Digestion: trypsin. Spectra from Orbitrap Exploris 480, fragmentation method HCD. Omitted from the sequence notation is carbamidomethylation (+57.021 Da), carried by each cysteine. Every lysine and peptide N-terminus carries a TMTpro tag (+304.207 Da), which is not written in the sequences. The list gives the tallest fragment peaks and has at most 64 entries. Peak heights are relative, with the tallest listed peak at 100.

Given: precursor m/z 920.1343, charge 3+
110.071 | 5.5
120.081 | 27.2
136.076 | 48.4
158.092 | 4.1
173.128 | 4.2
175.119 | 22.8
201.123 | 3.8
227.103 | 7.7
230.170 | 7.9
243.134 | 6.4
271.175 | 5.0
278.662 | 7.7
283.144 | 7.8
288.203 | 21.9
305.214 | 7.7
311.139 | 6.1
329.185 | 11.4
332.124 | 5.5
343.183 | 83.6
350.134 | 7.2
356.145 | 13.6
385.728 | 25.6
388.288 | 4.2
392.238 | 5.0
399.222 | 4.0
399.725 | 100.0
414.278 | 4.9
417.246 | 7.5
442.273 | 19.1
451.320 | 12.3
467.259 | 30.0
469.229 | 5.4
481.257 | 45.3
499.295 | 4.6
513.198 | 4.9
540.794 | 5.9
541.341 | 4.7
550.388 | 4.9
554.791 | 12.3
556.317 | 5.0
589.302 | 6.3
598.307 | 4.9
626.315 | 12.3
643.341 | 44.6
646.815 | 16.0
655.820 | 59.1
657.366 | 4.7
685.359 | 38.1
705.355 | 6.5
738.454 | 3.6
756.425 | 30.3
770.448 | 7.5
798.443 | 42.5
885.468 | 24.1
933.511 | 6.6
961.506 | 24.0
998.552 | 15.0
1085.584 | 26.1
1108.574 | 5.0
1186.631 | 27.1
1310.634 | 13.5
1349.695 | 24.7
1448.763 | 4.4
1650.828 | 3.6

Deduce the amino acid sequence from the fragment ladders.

At charge 3+, a precursor m/z of 920.1343 gives a neutral mass of 2757.381 Da.

The y series is read from the C-terminus and starts from water plus a proton (19.018):
y1 175.119: +156.101 = R
y2 288.203: +113.084 = L/I
y3 417.246: +129.043 = E
y5 643.341: +226.095 = possibly E + P
y6 756.425: +113.084 = L/I
y7 885.468: +129.043 = E
y8 998.552: +113.084 = L/I
y9 1085.584: +87.032 = S
y10 1186.631: +101.047 = T
y11 1349.695: +163.064 = Y
y12 1448.763: +99.068 = V
y14 1650.828: +202.065 = possibly A + M, or D + S
Gap between the last y ion and the whole peptide (MH+): 1107.56 = residues not identified by this step

b-ion ladder, read starting at the N-terminus, from a single proton (1.007):
b1 442.273: +441.266 = H with the terminal +304.21
b2 499.295: +57.022 = G
b3 556.317: +57.022 = G
b4 685.359: +129.042 = E
b5 798.443: +113.084 = L/I
b6 961.506: +163.063 = Y
b7 1108.574: +147.068 = F
b9 1310.634: +202.060 = possibly A + M, or D + S

That gives HGGELYF[202.060]VYTSLEL[226.095]ELR; these steps do not settle the rest. Any L could be I.

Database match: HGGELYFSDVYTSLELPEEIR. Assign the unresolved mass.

SD accounts for the 202.060 gap (calc. 202.059).
PE accounts for the 226.095 gap (calc. 226.095).
The whole peptide comes to 2757.382 Da, against 2757.381 measured.

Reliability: very high, 99%
Fragment matches: y1 +R 175.119, y2 +I 288.203, y3 +E 417.246, y5 +PE 643.341, y6 +L 756.425, y7 +E 885.468, y8 +L 998.552, y9 +S 1085.584, y10 +T 1186.631, y11 +Y 1349.695, y12 +V 1448.763, y14 +SD 1650.828, b1 +H 442.273, b2 +G 499.295, b3 +G 556.317, b3++ 278.662, b4 +E 685.359, b4++ 343.183, b5 +L 798.443, b5++ 399.725, b6 +Y 961.506, b6++ 481.257, b7 +F 1108.574, b7++ 554.791, b8++ +S 598.307, b9 +D 1310.634, b9++ 655.820, b10++ +V 705.355, y1-NH3 158.092, y2-NH3 271.175, y5-NH3 626.315, b8-H2O++ 589.302, b9-H2O++ 646.815, a1 414.278, a4 657.366, a5 770.448, a6 933.511, internal SL-CO 173.128, internal SL 201.123, internal PE 227.103, internal EL 243.134, internal YF-CO 283.144, internal YF 311.139, internal FSD-H2O 332.124, internal FSD 350.134, internal PEE 356.145, internal ELPE 469.229, internal YFSD 513.198, Imm-H 110.071, Imm-F 120.081, Imm-Y 136.076, whole tag 305.214